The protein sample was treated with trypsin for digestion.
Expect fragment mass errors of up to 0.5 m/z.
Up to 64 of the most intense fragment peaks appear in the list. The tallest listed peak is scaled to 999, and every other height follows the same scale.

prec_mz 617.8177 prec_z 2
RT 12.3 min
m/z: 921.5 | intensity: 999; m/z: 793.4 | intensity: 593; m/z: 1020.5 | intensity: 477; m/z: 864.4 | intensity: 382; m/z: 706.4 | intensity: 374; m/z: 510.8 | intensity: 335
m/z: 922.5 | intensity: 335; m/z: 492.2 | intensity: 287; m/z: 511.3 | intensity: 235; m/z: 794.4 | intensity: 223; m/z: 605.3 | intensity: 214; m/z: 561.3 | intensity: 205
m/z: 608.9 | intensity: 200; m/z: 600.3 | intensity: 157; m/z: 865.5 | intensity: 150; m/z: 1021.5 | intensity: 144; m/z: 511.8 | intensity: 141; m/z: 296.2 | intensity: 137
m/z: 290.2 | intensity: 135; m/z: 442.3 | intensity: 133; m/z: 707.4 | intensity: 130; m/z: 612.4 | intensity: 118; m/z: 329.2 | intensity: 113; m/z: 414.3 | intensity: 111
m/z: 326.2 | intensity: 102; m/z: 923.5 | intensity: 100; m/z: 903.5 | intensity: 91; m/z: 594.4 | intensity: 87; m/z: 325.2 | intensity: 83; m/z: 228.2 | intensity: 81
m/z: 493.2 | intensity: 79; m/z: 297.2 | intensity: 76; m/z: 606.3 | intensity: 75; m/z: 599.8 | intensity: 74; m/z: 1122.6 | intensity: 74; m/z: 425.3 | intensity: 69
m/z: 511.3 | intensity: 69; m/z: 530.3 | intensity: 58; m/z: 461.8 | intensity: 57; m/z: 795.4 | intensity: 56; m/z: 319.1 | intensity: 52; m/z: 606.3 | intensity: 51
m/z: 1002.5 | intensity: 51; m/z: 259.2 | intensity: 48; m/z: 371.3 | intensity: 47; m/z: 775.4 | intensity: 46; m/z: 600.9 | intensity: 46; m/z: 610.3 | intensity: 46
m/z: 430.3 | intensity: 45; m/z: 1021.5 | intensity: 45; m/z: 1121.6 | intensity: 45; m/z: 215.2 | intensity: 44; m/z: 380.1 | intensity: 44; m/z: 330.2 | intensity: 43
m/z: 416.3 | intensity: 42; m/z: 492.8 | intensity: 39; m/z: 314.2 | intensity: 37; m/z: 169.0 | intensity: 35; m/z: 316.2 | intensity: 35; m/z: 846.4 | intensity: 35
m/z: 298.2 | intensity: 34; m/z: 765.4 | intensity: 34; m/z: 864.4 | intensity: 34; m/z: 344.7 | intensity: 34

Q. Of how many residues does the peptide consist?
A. A total of 12 residues.

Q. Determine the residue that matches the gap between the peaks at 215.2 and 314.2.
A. A residue mass of 99.1, that of valine (V), matches the observed gap of 99.0.

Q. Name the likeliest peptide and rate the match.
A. ITVGASTLSDDR, probability 0.99

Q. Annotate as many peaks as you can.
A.
- b2, 215.2
- y2, 290.2
- b3-18, 296.2
- b3, 314.2
- b4, 371.3
- a5, 414.3
- b5-17, 425.3
- b5, 442.3
- y4, 492.2
- y10^2, 510.8
- b6-18, 511.3
- y11^2, 561.3
- y5, 605.3
- y5 iso1, 606.3
- parent-18^2, 608.9
- b7-18, 612.4
- y6, 706.4
- y6 iso1, 707.4
- y7-18, 775.4
- y7, 793.4
- y7 iso1, 794.4
- y8-18, 846.4
- y8, 864.4
- y8 iso1, 865.5
- y9-18, 903.5
- y9, 921.5
- y9 iso1, 922.5
- y10-18, 1002.5
- y10, 1020.5
- y10 iso1, 1021.5
- y11, 1121.6

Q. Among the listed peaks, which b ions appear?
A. b2, b3, b4 and b5.

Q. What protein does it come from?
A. Cerevisin (PRB1, P09232), residues 471 to 482.

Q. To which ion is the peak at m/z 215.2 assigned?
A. What appears at m/z 215.2 is b2, namely the first 2 residues (IT), charge 1+.